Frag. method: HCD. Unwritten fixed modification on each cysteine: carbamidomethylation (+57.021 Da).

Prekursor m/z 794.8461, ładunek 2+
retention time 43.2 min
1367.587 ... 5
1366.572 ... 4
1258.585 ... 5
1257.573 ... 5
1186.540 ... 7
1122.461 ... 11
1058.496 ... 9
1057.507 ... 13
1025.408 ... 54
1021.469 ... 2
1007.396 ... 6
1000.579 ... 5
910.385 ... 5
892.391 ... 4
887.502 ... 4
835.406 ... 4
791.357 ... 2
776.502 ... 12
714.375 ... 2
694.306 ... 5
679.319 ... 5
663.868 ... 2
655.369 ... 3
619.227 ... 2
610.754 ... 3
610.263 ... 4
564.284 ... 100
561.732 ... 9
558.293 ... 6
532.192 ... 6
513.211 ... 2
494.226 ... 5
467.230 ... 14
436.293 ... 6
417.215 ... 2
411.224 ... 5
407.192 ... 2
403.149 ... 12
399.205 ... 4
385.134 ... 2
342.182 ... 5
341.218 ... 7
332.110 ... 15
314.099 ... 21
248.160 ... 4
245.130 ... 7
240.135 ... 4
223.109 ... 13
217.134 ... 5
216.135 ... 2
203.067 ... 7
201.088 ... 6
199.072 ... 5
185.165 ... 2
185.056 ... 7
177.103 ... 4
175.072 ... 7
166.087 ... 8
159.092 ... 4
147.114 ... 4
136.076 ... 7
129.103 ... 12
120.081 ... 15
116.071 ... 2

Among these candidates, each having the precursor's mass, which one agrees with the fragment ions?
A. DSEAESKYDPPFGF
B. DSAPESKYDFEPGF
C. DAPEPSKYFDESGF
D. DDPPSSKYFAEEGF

Answer: A
Ion types: b and y; matched: 20 for A, 4 for B, 3 for C and 3 for D.

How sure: secure
Fragment annotation: 564.284 is y5; 1025.408 is b9; 314.099 is b3-H2O; 332.110 is b3; 120.081 is F immonium; 467.230 is y4; 1057.507 is y9; 223.109 is y2; 403.149 is b4; 1122.461 is b10; 561.732 is b10²⁺; 166.087 is y1; 245.130 is internal PF; 185.056 is b2-H2O; 175.072 is a2; 1186.540 is y10; 203.067 is b2; 136.076 is Y immonium; 1007.396 is b9-H2O; 201.088 is internal EA; 532.192 is b5; 910.385 is b8; 217.134 is internal PF-CO; 1258.585 is y11 M+1; 679.319 is y6; 494.226 is internal SKYD; 342.182 is internal PPF; 1257.573 is y11; 1367.587 is b12 M+1; 610.263 is b11²⁺; 399.205 is internal PPFG; 1366.572 is b12; 385.134 is b4-H2O; 216.135 is internal SK; 619.227 is b6; 513.211 is b9²⁺; 407.192 is internal KYD